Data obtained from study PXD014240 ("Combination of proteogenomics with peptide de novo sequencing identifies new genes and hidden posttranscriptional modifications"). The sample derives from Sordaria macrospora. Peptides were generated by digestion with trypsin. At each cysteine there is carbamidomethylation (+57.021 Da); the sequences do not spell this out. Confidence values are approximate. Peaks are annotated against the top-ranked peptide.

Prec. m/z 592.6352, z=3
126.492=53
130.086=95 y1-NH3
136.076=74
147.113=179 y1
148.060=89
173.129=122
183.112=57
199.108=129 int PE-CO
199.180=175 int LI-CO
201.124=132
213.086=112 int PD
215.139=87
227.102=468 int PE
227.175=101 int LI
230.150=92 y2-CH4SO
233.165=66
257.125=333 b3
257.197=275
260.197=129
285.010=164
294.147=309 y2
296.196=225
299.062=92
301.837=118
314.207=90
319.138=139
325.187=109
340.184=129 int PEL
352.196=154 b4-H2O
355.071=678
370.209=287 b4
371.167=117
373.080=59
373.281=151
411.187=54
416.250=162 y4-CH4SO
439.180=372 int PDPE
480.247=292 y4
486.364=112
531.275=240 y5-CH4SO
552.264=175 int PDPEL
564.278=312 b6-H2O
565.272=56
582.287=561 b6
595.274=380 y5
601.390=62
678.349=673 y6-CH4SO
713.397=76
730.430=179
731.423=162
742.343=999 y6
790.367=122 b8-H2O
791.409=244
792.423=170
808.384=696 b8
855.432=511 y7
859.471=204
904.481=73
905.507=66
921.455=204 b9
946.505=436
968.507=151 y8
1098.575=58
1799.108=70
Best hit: QGALPDPELIFDSVM[Oxidation]K
Certainty: 99%
Modified residues: oxidation on M15 | Chemical formula: C79H126N18O26S | Monoisotopic mass: 1774.8811 Da | Error: +1.5 ppm | Share of listed intensity explained: 62% | Bond coverage: 10 of 15 | Protein match: Linoleate diol synthase (SMACR_09193, A0A8S9A3N1) | Residues: 210-225 | Protein's organism: Sordaria macrospora | Order taken from the database: Q1-A3, P5-D6, P7-E8, S13-V14
Likely co-fragmented peptide: VTLVFGNVSEEDILLK (3+, m/z 592.66): 201.12 -> b2; 260.20 -> y2; 314.21 -> b3; 373.28 -> y3; 486.36 -> y4; 601.39 -> y5; 730.43 -> y6; 859.47 -> y7; 946.51 -> y8